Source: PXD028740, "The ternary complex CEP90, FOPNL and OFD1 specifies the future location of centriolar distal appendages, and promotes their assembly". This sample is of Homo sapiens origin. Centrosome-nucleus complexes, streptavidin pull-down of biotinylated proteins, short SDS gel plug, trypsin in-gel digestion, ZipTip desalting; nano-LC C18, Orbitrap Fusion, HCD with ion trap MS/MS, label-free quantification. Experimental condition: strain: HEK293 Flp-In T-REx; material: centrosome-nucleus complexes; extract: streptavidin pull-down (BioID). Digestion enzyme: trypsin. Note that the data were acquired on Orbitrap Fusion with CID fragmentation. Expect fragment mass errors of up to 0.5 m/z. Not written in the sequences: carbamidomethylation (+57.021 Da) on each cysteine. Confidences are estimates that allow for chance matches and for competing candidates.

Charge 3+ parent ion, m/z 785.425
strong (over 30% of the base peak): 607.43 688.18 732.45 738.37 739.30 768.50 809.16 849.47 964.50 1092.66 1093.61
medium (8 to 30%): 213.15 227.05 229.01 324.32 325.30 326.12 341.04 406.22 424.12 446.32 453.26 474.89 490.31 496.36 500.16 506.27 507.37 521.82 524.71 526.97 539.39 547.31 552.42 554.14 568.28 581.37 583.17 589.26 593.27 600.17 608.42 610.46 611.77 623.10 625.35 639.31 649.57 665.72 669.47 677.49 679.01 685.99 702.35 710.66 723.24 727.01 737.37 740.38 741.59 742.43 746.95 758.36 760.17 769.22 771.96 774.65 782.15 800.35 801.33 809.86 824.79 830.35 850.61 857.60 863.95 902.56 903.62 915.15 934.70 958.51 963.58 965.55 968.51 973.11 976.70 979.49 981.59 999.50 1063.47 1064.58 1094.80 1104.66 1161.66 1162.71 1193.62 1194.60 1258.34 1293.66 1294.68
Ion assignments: 607.43 is y6; 849.47 is y8; 964.50 is y9; 1092.66 is y10; 1193.62 is y11; 809.16 is y15++; 213.15 is b2; 496.36 is b5; 625.35 is b6; 738.37 is b7; 1161.66 is b11; 581.37 is b11++; 809.86 is b15++; 608.42 is y6 isotope; 965.55 is y9 isotope; 1093.61 is y10 isotope; 1194.60 is y11 isotope
Ranking:
1. VLADPEIPVQVTQDIEPHLGAL, 99%
Formula: C106H172N26O34; Theoretical neutral mass: 2353.2529 Da; Matched intensity: 28%; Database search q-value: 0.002; From protein: Unhealthy ribosome biogenesis protein 2 homolog (URB2, Q14146); Residues: 1209-1230; Species: Homo sapiens; Observed mass: 2353.253 Da; Cleavage: one end was not made by the enzyme; Residues the ladder does not order: V1-L2, A3-P5, P8-V11, P17-L22